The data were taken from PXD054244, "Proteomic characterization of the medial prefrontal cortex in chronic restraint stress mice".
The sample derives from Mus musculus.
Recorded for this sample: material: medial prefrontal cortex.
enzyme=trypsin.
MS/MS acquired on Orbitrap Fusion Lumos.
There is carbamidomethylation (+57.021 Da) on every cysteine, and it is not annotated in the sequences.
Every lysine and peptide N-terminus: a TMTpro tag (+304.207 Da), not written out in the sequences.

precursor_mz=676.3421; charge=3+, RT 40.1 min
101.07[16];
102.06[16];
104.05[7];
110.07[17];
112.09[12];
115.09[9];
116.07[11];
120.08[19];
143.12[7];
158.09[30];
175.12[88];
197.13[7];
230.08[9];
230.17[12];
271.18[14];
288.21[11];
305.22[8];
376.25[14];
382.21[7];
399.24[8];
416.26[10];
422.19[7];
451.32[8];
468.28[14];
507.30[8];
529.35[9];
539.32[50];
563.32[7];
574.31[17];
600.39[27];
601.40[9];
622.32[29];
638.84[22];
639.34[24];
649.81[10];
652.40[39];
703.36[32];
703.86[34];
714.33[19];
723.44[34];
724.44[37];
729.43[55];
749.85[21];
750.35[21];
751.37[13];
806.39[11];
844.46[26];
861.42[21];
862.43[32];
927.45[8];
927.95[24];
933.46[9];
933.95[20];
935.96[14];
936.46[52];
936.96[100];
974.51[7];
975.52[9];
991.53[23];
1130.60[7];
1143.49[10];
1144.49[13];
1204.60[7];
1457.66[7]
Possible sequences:
* AMDEERFDEAIQLR [90%]
Molecular formula: C80[13C]7H140N22[15N]2O29S
Mass error: -3.4 ppm
Intensity explained: 53%
Bond coverage: 13 of 13
Order not shown by the fragments: none
Ions assigned:
ion	m/z
y(1)	175.12
y(2)	288.21
y(3)	416.26
y(4)	529.35
y(5)	600.39
y(6)	729.43
y(7)	844.46
y(8)	991.53
y(9)²⁺	574.31
y(10)²⁺	638.84
y(11)²⁺	703.36
b(1)	376.25
b(2)	507.30
b(3)	622.32
b(4)	751.37
b(8)²⁺	649.81
b(9)²⁺	714.33
b(10)²⁺	749.85
b(11)²⁺	806.39
y(1)-NH3	158.09
y(2)-NH3	271.18
y(3)-NH3	399.24
y(9)-NH3	1130.60
b(12)-H2O²⁺	861.42
immonium Q	101.07
immonium E	102.06
immonium M	104.05
immonium R-NH3	112.09
immonium F	120.08
intact tag	305.22
y(10)²⁺ iso1	639.34
y(11)²⁺ iso1	703.86
b(10)²⁺ iso1	750.35